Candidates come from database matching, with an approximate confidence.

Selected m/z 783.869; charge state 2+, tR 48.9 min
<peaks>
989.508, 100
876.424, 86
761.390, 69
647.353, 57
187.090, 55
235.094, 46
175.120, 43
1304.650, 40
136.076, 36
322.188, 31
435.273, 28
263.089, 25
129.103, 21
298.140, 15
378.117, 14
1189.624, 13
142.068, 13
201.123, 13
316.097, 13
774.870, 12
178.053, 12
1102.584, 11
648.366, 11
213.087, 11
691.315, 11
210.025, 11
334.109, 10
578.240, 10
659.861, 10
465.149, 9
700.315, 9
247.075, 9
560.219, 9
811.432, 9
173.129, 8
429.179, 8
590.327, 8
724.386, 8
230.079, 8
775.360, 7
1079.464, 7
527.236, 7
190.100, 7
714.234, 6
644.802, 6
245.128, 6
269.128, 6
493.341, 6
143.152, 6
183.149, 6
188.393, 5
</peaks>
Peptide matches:
1. MMDSLLDNPDIFR: 99%
Mods: none | Intensity explained: 69% | Bonds covered: 10 of 12 | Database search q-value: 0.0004 | Taxon: Dictyostelium discoideum | Neutral mass: 1565.723 Da | Stretches of unproven order: P9-D10
Fragment ions: y1+ = 175.120, y2+ = 322.188, y3+ = 435.273, y5+ = 647.353, y6+ = 761.390, y7+ = 876.424, y8+ = 989.508, y9+ = 1102.584, y10+ = 1189.624, y11+ = 1304.650, b2+ = 263.089, b3+ = 378.117, b4+ = 465.149, b6+ = 691.315, b5-H2O+ = 560.219, a2+ = 235.094, p-H2O++ = 774.870, p-NH3++ = 775.360, SL-CO internal = 173.129, SL internal = 201.123, PD internal = 213.087, DN internal = 230.079, MD internal = 247.075, MDS-H2O internal = 316.097, MDS internal = 334.109

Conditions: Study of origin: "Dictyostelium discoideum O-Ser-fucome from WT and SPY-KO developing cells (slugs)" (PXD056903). Sample species: Dictyostelium discoideum. Recorded for this sample: strain: AX3; genotype: wild type; treatment: immunoprecipitation with anti-O-Ser-fucose antibody; extract: anti-FOS immunoprecipitate. Digestion protease: trypsin. The peptide ions were fragmented by HCD; the mass spectrometer was Q Exactive Plus.